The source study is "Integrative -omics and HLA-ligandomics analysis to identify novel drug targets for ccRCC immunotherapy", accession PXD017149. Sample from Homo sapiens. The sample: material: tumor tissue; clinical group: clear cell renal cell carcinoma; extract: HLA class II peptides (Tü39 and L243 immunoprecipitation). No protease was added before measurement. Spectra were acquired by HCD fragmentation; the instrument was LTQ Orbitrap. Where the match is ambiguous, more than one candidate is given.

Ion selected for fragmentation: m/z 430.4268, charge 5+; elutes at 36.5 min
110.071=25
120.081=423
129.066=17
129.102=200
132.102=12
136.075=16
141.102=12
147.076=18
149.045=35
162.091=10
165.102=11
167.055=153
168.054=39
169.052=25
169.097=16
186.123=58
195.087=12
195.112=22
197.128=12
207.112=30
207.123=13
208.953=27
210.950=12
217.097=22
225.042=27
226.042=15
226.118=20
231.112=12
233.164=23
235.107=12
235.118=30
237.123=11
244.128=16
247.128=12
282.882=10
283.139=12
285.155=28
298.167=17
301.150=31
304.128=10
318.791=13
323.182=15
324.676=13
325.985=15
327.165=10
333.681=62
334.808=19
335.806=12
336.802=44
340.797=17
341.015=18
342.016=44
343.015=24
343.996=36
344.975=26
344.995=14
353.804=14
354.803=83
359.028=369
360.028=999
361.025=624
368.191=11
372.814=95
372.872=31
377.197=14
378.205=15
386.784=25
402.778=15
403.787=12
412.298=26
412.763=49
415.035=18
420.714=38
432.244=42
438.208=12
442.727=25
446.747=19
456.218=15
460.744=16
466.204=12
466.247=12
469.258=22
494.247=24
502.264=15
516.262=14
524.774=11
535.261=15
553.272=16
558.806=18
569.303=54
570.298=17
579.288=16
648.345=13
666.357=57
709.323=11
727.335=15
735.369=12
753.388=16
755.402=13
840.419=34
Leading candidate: GKDKSKEFQLFSSPHGKDL, 0.99
Modifications: none
Explained intensity: 23%
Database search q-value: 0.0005
Protein match: Serotransferrin (TF, P02787)
Protein's organism: Homo sapiens
Neutral mass: 2147.098 Da
Order not fixed by the main ion series: G1-K2, K4-F8, G16-K17
Labelled peaks:
* 132.102 = y1+
* 247.128 = y2+
* 432.244 = y4+
* 569.303 = y5+
* 285.155 = y5++
* 666.357 = y6+
* 333.681 = y6++
* 753.388 = y7+
* 377.197 = y7++
* 840.419 = y8+
* 420.714 = y8++
* 494.247 = y9++
* 186.123 = b2+
* 301.150 = b3+
* 460.744 = b8++
* 524.774 = b9++
* 648.345 = y6-H2O+
* 324.676 = y6-H2O++
* 368.191 = y7-H2O++
* 169.097 = b2-NH3+
* 283.139 = b3-H2O+
* 755.402 = b7-H2O+
* 378.205 = b7-H2O++
* 516.262 = b9-NH3++
* 323.182 = HGK internal
* 438.208 = HGKD internal
* 535.261 = PHGKD internal
* 110.071 = H immonium
* 120.081 = F immonium